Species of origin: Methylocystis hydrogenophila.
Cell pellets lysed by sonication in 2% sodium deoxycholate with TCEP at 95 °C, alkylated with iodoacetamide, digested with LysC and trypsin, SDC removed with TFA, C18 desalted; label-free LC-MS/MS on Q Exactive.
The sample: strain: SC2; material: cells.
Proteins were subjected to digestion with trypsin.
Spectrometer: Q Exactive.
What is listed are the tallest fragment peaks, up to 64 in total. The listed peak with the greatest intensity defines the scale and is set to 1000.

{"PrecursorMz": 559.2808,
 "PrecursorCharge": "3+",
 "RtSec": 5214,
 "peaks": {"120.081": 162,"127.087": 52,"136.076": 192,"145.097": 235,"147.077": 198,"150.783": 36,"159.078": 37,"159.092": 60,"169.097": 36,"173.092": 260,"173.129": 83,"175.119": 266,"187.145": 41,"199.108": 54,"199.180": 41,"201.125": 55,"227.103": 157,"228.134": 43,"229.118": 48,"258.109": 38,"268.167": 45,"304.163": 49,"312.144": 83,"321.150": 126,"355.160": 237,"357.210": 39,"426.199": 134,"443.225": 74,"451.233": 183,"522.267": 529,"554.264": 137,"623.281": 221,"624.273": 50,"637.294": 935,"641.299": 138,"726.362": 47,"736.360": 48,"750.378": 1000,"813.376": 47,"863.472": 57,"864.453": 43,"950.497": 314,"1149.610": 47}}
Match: ATPEQAQSIIDAFER
Probability: 99%
PTMs: none
Elemental formula: C72H114N20O26
Calculated mass: 1674.8213 Da
Error: -0.4 ppm
Explained intensity: 73%
Cleavages seen: 10 of 14
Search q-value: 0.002
Neutral mass: 1674.821 Da
Order not shown by the fragments: A1-T2, P3-Q5, A6-Q7
What each peak is:
750.378  y6
637.294  y5
522.267  y4
950.497  y8
175.119  y1
173.092  b2
355.160  internal PEQ
145.097  a2
451.233  y3
120.081  imm F
227.103  internal PE
426.199  internal PEQA
173.129  internal SI-CO
863.472  y7
201.125  internal SI
199.108  internal TP
304.163  y2
229.118  internal ID
813.376  b8
1149.610  y10
258.109  internal EQ